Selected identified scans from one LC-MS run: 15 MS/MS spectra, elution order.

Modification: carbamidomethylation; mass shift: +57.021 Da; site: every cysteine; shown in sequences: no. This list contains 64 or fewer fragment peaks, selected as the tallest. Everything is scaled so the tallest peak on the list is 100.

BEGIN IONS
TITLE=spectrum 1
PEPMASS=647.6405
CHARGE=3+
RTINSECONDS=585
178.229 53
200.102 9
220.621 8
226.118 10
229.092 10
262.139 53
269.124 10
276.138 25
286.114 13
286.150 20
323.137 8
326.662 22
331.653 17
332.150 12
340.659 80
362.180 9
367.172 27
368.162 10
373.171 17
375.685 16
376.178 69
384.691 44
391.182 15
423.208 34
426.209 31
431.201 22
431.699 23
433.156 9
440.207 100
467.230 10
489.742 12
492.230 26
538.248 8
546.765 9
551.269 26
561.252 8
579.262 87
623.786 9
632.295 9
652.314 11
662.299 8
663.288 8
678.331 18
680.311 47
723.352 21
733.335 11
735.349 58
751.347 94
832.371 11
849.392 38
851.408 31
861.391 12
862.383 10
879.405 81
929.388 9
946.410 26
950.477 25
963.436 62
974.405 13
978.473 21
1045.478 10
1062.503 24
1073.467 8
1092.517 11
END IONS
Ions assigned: 262.14: y2, 391.18: y3, 492.23: y4, 579.26: y5, 678.33: y6, 735.35: y7, 849.39: y8, 963.44: y9, 1062.50: y10, 286.15: b2, 423.21: b3, 551.27: b4, 276.14: b4++, 680.31: b5, 340.66: b5++, 751.35: b6, 376.18: b6++, 879.41: b7, 440.21: b7++, 978.47: b8, 489.74: b8++, 1092.52: b9, 546.77: b9++, 632.30: b11++, 373.17: y3-H2O, 561.25: y5-H2O, 832.37: y8-NH3, 946.41: y9-NH3, 1045.48: y10-NH3, 269.12: b2-NH3, 662.30: b5-H2O, 663.29: b5-NH3, 331.65: b5-H2O++, 332.15: b5-NH3++, 733.34: b6-H2O, 367.17: b6-H2O++, 861.39: b7-H2O, 862.38: b7-NH3, 431.20: b7-H2O++, 538.25: b9-NH3++, 623.79: b11-NH3++, 652.31: a5, 723.35: a6, 851.41: a7, 950.48: a8, 200.10: internal AQ, 229.09: internal NN, 286.11: internal NNG, 433.16: internal STED, 431.70: b7-H2O++ 13C
Top candidate: ERHQEAQVNNGVSTEDK
Confidence in the match: high
Backbone bonds with an ion: 14 of 16 | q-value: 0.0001

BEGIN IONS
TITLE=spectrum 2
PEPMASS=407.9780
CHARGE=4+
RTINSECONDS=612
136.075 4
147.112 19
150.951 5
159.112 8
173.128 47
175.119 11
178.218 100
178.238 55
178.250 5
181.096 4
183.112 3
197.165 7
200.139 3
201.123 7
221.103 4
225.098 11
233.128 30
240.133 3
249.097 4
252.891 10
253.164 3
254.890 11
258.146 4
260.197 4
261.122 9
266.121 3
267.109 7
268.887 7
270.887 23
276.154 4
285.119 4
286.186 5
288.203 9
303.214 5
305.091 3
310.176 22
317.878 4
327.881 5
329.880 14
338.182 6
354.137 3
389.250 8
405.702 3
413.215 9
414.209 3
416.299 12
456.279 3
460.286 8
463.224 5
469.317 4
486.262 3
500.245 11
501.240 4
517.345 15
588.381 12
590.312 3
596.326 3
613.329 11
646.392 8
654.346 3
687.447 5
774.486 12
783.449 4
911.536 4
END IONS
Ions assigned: 147.11: y1, 303.21: y2, 416.30: y3, 517.35: y4, 588.38: y5, 687.45: y6, 774.49: y7, 911.54: y8, 456.28: y8++, 286.19: y2-NH3, 200.14: y3-NH3++
Top candidate: KLNSM[Oxidation]QHSVATLRK
Confidence in the match: fairly high
Backbone bonds with an ion: 8 of 13 | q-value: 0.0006

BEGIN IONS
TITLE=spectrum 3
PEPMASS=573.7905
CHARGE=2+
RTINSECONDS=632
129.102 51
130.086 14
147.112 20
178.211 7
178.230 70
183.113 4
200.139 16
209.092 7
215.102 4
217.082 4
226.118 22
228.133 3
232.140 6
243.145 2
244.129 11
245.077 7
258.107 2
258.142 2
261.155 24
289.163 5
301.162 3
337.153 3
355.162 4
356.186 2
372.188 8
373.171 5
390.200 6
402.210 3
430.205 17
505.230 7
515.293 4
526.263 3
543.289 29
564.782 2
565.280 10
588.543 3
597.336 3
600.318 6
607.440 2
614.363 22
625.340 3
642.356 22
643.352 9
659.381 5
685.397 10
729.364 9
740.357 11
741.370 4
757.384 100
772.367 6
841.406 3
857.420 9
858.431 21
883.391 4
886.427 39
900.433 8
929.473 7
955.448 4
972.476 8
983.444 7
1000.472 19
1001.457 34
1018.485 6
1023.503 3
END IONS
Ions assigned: 147.11: y1, 261.16: y2, 390.20: y3, 505.23: y4, 301.16: b3, 430.21: b4, 543.29: b5, 642.36: b6, 757.38: b7, 886.43: b8, 1000.47: b9, 129.10: y1-H2O, 130.09: y1-NH3, 243.15: y2-H2O, 244.13: y2-NH3, 372.19: y3-H2O, 373.17: y3-NH3, 972.48: y9-H2O, 526.26: b5-NH3, 740.36: b7-NH3, 983.44: b9-NH3, 402.21: a4, 515.29: a5, 614.36: a6, 858.43: a8, 564.78: prec-H2O++, 565.28: prec-NH3++, 215.10: internal VD, 217.08: internal SE, 245.08: internal DE
Top candidate: RGSELVDENK
Confidence in the match: high
Backbone bonds with an ion: 7 of 9 | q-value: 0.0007

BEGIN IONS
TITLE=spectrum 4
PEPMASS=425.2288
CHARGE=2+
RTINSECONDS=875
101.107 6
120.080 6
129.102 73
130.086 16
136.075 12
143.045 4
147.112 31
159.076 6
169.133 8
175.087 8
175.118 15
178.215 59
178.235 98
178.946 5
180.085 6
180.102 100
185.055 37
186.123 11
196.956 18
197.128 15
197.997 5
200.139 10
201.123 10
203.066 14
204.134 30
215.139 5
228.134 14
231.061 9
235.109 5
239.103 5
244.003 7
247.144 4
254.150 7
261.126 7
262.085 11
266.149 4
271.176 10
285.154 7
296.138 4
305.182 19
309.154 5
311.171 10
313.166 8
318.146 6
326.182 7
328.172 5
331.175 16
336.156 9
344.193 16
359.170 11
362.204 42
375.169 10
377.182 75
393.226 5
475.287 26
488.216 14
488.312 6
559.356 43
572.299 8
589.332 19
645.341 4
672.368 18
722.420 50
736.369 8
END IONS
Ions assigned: 147.11: y1, 204.13: y2, 305.18: y3, 362.20: y4, 475.29: y5, 589.33: y6, 736.37: y7, 261.13: b2, 375.17: b3, 129.10: y1-H2O, 130.09: y1-NH3, 186.12: y2-H2O, 344.19: y4-H2O, 572.30: y6-NH3, 672.37: y7-CH4SO, 197.13: b2-CH4SO, 311.17: b3-CH4SO, 393.23: prec-CH4SO++, 285.15: internal NLG, 101.11: K immonium
Top candidate: LM[Oxidation]NLGTGK
Confidence in the match: high
Backbone bonds with an ion: 7 of 7 | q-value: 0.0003

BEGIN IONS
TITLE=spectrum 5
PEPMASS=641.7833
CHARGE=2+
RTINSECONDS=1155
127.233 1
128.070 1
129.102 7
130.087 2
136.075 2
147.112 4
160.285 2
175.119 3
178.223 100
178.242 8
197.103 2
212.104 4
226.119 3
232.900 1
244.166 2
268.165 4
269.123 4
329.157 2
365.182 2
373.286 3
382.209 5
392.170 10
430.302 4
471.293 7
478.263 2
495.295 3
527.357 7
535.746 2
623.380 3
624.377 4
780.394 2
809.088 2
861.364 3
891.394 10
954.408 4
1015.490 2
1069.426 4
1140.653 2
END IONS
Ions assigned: 175.12: y1, 392.17: y3, 954.41: y8, 1069.43: y9, 329.16: b3, 891.39: b8, 197.10: b2-NH3, 136.08: Y immonium
Top candidate: GRDGYNLDGCR
Confidence in the match: fairly high
Backbone bonds with an ion: 4 of 10 | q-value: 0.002

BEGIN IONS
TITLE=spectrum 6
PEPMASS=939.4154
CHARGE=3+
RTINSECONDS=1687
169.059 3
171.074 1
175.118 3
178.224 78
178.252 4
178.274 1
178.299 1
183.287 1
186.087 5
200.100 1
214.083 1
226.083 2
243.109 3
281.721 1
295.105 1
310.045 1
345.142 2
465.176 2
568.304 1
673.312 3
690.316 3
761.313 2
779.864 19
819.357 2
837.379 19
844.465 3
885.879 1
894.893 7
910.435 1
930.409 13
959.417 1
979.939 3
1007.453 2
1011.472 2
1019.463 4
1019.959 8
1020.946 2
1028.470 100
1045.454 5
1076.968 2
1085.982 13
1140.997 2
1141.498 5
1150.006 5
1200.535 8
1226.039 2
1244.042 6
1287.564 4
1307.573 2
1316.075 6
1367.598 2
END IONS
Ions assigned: 175.12: y1, 690.32: y7, 819.36: y8, 1045.45: y10, 673.31: y13++, 779.86: y15++, 837.38: y16++, 894.89: y17++, 930.41: y18++, 979.94: y19++, 1085.98: y21++, 1150.01: y22++, 1200.54: y23++, 1244.04: y24++, 1287.56: y25++, 1316.08: y26++, 186.09: b2, 243.11: b3, 761.31: b8, 1028.47: b11, 885.88: y17-H2O++, 1019.46: y20-H2O++, 1019.96: y20-NH3++, 1076.97: y21-H2O++, 1141.00: y22-H2O++, 1141.50: y22-NH3++, 1307.57: y26-NH3++, 169.06: b2-NH3, 226.08: b3-NH3, 345.14: internal TQD
Top candidate: GQGSSTQDPVADDNVGSRPEESQGGGER
Confidence in the match: high
Backbone bonds with an ion: 17 of 27 | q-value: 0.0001 | Source protein: Uncharacterized zinc finger CCHC domain-containing protein At4g19190 (At4g19190, Q8VZ67) | Position in protein: 134-161

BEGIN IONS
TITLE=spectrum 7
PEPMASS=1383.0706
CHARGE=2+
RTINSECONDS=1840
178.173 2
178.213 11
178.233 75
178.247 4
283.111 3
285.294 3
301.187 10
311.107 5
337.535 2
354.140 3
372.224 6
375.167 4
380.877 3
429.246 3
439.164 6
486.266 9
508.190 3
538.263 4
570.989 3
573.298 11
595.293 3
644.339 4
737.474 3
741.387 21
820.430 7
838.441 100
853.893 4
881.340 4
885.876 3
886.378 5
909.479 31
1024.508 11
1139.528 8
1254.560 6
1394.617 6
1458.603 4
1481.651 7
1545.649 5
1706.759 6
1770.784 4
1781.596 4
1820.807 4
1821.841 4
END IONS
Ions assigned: 301.19: y3, 372.22: y4, 429.25: y5, 486.27: y6, 573.30: y7, 644.34: y8, 741.39: y9, 838.44: y10, 909.48: y11, 1024.51: y12, 1139.53: y13, 1254.56: y14, 1458.60: y16, 1545.65: y17, 885.88: y20++, 311.11: b2, 439.16: b3, 881.34: b9, 820.43: y10-H2O, 1394.62: y16-CH4SO, 1481.65: y17-CH4SO, 1706.76: y20-CH4SO, 1820.81: y22-CH4SO, 375.17: b3-CH4SO, 283.11: a2, 886.38: y20++ 13C
Top candidate: M[Oxidation]YQGAGGEAGGPGASGM[Oxidation]DDDAPPASGGAGPK
Confidence in the match: high
Backbone bonds with an ion: 18 of 30 | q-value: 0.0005

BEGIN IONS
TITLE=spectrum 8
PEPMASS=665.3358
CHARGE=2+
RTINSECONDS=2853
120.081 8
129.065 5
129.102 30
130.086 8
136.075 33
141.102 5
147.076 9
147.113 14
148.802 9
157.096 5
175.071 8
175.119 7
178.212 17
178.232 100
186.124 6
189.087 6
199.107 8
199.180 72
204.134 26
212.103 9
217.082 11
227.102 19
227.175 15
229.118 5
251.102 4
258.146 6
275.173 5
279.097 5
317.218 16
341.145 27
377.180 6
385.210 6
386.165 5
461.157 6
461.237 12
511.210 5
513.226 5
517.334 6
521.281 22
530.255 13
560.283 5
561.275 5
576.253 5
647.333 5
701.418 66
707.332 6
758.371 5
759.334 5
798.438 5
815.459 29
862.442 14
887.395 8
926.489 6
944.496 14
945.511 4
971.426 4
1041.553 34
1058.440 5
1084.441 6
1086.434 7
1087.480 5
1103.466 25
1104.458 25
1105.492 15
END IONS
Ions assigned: 147.11: y1, 204.13: y2, 317.22: y3, 517.33: y5, 701.42: y7, 815.46: y8, 944.50: y9, 1041.55: y10, 521.28: y10++, 175.07: b2, 386.17: b4, 129.10: y1-H2O, 130.09: y1-NH3, 186.12: y2-H2O, 798.44: y8-NH3, 926.49: y9-H2O, 147.08: a2, 341.15: internal NPE, 385.21: internal PSSI
Top candidate: SSNPENPSSILGK
Confidence in the match: high
Backbone bonds with an ion: 9 of 12 | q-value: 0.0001 | Source protein: RNA exonuclease 4 (At3g15080, Q8LAA0) | Position in protein: 42-54

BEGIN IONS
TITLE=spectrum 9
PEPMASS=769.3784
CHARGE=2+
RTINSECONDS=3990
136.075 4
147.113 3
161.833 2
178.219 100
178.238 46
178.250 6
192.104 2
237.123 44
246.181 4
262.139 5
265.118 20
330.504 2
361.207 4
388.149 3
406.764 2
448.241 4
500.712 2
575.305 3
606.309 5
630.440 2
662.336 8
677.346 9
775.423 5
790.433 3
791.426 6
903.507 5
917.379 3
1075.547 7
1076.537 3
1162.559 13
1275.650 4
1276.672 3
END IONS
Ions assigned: 147.11: y1, 262.14: y2, 361.21: y3, 448.24: y4, 606.31: y6, 677.35: y7, 790.43: y8, 903.51: y9
Top candidate: FSNDGNLLASASVDK
Confidence in the match: fairly high
Backbone bonds with an ion: 8 of 14 | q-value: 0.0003

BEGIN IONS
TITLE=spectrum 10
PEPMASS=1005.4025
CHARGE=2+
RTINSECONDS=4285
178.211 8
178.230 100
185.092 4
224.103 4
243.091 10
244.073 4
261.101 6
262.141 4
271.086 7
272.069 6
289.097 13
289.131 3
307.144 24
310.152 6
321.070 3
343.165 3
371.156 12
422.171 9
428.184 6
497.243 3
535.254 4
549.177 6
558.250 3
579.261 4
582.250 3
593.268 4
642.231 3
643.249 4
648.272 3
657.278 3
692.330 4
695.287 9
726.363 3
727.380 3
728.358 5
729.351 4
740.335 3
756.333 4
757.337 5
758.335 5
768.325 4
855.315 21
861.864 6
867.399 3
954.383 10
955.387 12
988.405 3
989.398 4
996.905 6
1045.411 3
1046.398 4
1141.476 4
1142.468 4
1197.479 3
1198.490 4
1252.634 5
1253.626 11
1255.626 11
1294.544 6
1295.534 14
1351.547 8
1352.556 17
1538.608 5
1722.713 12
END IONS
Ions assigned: 307.14: y2, 422.17: y3, 535.25: y4, 695.29: y5, 855.32: y6, 954.38: y7, 1197.48: y9, 1294.54: y10, 1351.55: y11, 289.10: b2, 289.13: y2-H2O, 271.09: b2-H2O, 272.07: b2-NH3, 261.10: a2, 371.16: internal PSGE, 549.18: internal CCLD, 955.39: y7 13C, 1198.49: y9 13C
Top candidate: QCPSGEGPGWVCCLDCK
Confidence in the match: high
Backbone bonds with an ion: 10 of 16 | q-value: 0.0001
Further peaks fit a co-eluting peptide: TAHEM[Oxidation]GIPCVAVYSTIDK, charge 2, m/z 1004.48; its peaks: 262.14: y2, 310.15: b3, 643.25: b6, 726.36: y6, 756.33: b7

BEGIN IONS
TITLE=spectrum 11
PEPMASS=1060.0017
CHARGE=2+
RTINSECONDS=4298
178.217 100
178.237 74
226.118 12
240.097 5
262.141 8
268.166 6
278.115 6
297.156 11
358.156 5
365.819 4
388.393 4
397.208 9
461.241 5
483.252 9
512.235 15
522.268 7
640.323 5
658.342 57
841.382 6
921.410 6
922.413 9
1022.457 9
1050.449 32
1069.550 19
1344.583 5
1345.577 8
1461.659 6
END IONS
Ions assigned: 262.14: y2, 658.34: y6, 1069.55: y10, 278.12: b3, 921.41: b8, 1050.45: b9, 1461.66: b13, 640.32: y6-H2O, 1344.58: b12-H2O, 1345.58: b12-NH3, 1022.46: a9, 268.17: internal PGL, 397.21: internal PGLE, 512.24: internal PGLED
Top candidate: GYGLTEYHEPQSVPGLEDK
Confidence in the match: fairly high
Backbone bonds with an ion: 5 of 18 | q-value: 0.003

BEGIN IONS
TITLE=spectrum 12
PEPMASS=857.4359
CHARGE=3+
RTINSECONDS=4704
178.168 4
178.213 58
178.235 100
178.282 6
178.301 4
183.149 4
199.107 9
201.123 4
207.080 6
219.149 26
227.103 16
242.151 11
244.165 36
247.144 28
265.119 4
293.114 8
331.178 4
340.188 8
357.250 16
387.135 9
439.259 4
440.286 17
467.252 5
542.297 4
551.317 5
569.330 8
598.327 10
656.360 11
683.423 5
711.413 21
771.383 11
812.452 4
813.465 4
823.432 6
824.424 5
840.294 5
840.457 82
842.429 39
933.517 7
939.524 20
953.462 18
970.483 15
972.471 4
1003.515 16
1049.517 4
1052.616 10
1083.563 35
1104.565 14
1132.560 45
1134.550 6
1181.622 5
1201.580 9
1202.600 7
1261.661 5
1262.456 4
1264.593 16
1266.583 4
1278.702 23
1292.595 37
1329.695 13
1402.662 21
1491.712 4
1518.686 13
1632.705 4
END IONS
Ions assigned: 244.17: y2, 440.29: y4, 939.52: y9, 1052.62: y10, 1278.70: y12, 598.33: b6, 711.41: b7, 840.46: b8, 1003.52: b9, 1132.56: b10, 1292.60: b11, 1518.69: b13, 551.32: y5-NH3, 823.43: b8-NH3, 683.42: a7, 1104.57: a10, 1264.59: a11, 242.15: internal AGI, 340.19: internal PEL, 387.14: internal ECP
Top candidate: RIEAAGIEYECPELVGNTQPVPK
Confidence in the match: fairly high
Backbone bonds with an ion: 10 of 22 | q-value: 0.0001 | Source protein: AT5g04600/T32M21_200 (T32M21_200, Q9LZ65) | Position in protein: 192-214

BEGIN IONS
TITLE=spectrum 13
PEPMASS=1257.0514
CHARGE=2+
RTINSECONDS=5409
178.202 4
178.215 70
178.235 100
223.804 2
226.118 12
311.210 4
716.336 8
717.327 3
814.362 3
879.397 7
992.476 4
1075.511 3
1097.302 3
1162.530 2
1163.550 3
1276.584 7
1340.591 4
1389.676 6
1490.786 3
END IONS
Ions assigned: 716.34: y5, 879.40: y6, 992.48: y7, 1340.59: y10, 226.12: b3, 1075.51: y8-CH4SO, 1276.58: y10-CH4SO, 1389.68: y11-CH4SO
Top candidate: GPAICSSEEELNSM[Oxidation]IYSYQYR
Confidence in the match: fairly high
Backbone bonds with an ion: 5 of 20 | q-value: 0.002

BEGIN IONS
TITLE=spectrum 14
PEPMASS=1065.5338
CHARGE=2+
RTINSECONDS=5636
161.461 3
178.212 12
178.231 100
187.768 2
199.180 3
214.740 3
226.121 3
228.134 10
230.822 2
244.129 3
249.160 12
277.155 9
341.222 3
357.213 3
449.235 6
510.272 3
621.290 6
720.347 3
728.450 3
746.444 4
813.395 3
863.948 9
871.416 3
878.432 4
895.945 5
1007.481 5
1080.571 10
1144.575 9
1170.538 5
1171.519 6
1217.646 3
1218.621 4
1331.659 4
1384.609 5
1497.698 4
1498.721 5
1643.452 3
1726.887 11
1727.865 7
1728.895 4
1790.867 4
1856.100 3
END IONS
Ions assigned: 449.24: y4, 621.29: y6, 720.35: y7, 878.43: y9, 1007.48: y10, 1170.54: y11, 1384.61: y13, 1497.70: y14, 813.40: y15++, 277.16: b2, 746.44: b6, 249.16: a2, 228.13: internal AVG, 357.21: internal LDK
Top candidate: YLLDKLDVYESAVGDSNTK
Confidence in the match: high
Backbone bonds with an ion: 10 of 18 | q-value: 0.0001

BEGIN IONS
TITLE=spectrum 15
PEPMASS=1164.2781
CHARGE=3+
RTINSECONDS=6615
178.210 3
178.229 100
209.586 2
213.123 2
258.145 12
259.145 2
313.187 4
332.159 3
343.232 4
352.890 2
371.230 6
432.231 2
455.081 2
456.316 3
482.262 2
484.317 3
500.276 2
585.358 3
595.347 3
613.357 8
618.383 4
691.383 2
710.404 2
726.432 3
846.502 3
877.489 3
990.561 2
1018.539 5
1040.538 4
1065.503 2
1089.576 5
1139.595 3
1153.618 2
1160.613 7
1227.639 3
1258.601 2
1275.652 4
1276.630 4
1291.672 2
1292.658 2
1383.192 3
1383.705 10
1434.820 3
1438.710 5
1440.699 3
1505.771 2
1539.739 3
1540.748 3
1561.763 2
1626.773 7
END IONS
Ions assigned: 618.38: y5, 846.50: y7, 1018.54: y9, 1089.58: y10, 1160.61: y11, 1275.65: y12, 1438.71: y13, 1539.74: y14, 1626.77: y15, 1383.19: y26++, 258.15: b3, 371.23: b4, 484.32: b5, 613.36: b6, 726.43: b7, 1434.82: b14, 1258.60: y12-NH3, 595.35: b6-H2O, 343.23: a4, 456.32: a5, 585.36: a6, 313.19: internal PSK, 332.16: internal PAY, 1383.71: y26++ 13C, 1540.75: y14 13C
Top candidate: SGLLLELPSKPTPTPAYVSTYDAAGDEVTKLEK
Confidence in the match: fairly high
Backbone bonds with an ion: 15 of 32 | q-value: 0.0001

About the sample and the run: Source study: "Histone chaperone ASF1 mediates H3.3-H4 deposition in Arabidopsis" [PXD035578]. The sample was sourced from Arabidopsis thaliana. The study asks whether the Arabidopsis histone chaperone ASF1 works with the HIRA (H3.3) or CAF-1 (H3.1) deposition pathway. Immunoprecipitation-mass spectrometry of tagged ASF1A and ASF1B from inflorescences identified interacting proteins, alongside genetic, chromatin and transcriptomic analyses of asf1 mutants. Sample conditions: strain: Col-0; method: IP-MS, 140 min gradient, Orbitrap. The sample was digested using trypsin. Which fragmentation method? HCD.